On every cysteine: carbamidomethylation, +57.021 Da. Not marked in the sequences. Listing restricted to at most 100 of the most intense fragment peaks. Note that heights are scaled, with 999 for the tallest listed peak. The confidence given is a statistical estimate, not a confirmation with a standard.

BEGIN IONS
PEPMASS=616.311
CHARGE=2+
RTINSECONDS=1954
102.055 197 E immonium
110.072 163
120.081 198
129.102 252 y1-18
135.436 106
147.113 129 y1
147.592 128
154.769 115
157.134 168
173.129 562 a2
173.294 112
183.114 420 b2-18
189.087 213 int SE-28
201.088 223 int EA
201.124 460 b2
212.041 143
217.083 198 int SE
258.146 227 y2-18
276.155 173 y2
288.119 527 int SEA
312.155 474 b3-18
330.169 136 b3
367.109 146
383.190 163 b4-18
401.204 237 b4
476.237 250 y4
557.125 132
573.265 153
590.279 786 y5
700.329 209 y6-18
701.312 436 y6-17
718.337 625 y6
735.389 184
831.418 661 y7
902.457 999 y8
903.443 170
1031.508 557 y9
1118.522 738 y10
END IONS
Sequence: LSEALQNAEEK
Est. probability: 99%
Elemental formula: C51H86N14O21
Calculated monoisotopic mass: 1230.6092 Da
Explained intensity: 84%
Backbone bonds with an ion: 9 of 10
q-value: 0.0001
Order not shown by the fragments: A8-E9

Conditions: The protease here was trypsin. Spectra were acquired by HCD fragmentation; the instrument was Q Exactive.